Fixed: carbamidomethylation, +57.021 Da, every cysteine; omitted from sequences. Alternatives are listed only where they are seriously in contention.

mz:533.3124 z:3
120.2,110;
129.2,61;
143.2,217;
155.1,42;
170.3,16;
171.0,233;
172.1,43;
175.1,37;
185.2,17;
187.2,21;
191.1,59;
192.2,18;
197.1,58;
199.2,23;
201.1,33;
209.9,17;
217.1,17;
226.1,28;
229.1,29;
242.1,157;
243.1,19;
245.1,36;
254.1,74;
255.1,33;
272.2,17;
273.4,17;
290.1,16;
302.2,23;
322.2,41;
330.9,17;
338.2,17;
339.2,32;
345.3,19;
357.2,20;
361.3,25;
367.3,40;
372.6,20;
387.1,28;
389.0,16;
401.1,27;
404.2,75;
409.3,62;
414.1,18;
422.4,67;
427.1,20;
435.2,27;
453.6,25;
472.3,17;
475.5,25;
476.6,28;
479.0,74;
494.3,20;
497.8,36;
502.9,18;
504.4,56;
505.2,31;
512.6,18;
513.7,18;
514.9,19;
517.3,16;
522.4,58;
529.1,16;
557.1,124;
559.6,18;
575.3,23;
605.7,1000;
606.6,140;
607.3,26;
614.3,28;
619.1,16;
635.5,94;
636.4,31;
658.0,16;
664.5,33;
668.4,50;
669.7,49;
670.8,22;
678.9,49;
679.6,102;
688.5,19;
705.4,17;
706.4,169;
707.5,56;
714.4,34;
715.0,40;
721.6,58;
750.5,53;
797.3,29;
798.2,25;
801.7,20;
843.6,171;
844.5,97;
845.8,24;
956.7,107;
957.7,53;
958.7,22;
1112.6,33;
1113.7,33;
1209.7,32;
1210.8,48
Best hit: VAAFPGVLHAILYAR
Est. probability: 99%
Mods: none
Molecular formula: C77H120N20O17
Calculated monoisotopic mass: 1596.9140 Da
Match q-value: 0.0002
From protein: Glycosyltransferase (KEC54_08020, A0AAX3WLT2)
Position in protein: 539-553
Organism: Methylorubrum extorquens
Neutral mass: 1596.915 Da
Order not shown by the fragments: V1-A2, G6-V7, Y13-A14
Fragment ions: Imm-F = 120.2, a2 = 143.2, b2 = 171.0, y1 = 175.1, b3 = 242.1, y3 = 409.3, y7++ = 422.4, y8++ = 479.0, y4-H2O = 504.4, y4 = 522.4, y10++ = 557.1, y11++ = 605.7, y5 = 635.5, y5 iso1 = 636.4, y6 = 706.4, y6 iso1 = 707.5, y7 = 843.6, y7 iso1 = 844.5, y8 = 956.7, y8 iso1 = 957.7, y11 = 1209.7

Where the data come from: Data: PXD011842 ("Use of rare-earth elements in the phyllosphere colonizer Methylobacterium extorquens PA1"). The sample is from Methylorubrum extorquens PA1. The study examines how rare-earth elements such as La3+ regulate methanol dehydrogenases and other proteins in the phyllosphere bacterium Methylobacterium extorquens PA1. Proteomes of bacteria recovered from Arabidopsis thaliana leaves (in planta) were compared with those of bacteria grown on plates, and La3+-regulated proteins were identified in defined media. Conditions of this sample: strain: PA1; material: bacterial cells. Enzyme used for proteolysis: trypsin. Precursors were fragmented using HCD; instrument: Orbitrap Fusion. Fragment masses are of low resolution, good to about 0.5 m/z.